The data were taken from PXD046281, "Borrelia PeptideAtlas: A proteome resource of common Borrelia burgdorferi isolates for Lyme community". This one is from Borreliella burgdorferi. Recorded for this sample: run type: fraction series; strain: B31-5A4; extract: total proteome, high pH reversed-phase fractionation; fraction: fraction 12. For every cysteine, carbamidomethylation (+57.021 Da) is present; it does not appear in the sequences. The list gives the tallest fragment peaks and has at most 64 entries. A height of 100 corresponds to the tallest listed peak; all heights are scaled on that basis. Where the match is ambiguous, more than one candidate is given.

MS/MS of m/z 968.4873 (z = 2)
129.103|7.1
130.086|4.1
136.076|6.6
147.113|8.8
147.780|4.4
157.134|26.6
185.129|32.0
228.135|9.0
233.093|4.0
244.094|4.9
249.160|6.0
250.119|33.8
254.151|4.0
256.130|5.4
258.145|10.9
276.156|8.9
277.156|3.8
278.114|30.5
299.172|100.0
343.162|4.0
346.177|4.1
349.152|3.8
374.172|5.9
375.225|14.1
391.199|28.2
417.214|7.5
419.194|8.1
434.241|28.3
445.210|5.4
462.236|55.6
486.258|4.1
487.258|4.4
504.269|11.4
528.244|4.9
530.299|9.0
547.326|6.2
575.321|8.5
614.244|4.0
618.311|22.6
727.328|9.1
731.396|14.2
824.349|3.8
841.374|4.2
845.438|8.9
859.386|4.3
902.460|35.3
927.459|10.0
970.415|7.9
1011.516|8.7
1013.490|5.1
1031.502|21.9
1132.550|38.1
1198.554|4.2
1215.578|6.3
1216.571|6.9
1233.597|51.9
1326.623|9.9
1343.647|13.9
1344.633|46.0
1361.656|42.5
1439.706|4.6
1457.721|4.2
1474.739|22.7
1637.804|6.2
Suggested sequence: no confident match
Observed mass: 1934.960 Da